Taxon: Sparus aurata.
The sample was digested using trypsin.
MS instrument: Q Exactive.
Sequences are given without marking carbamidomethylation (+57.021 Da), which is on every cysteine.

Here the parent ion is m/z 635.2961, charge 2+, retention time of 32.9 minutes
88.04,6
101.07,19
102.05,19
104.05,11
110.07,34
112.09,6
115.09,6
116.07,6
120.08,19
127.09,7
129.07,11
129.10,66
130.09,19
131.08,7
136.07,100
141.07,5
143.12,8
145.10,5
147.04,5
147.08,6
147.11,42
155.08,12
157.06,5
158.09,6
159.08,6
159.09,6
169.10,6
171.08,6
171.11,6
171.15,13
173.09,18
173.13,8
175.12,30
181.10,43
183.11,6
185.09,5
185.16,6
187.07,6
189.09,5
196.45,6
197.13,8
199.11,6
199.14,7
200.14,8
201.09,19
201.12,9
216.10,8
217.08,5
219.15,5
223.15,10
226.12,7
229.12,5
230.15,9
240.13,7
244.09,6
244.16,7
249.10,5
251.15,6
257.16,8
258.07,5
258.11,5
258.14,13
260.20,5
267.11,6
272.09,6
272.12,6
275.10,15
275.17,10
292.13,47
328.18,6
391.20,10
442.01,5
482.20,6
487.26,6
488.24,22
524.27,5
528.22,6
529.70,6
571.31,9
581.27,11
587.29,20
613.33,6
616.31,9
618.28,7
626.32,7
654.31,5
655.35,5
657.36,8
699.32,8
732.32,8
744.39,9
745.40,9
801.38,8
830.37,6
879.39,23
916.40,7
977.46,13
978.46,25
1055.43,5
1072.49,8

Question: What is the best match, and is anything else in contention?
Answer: YQVFNNNDQK - 99%

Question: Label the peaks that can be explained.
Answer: 136.07 = immonium Y, 129.10 = y(1)-H2O+, 292.13 = b(2)+, 147.11 = y(1)+, 978.46 = y(8)+, 879.39 = y(7)+, 120.08 = immonium F, 130.09 = y(1)-NH3+, 101.07 = immonium Q, 275.10 = b(2)-NH3+, 258.14 = y(2)-NH3+, 391.20 = b(3)+, 275.17 = y(2)+, 732.32 = y(6)+, 257.16 = y(2)-H2O+, 618.28 = y(5)+, 88.04 = immonium D

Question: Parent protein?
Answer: AIG1-type G domain-containing protein (A0A671UWP1), residues 166 to 175; it is shared, with other genes numbering 1.

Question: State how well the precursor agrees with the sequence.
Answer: With a calculated m/z of 635.2966, the error comes to -0.7 ppm.

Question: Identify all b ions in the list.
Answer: b2 and b3.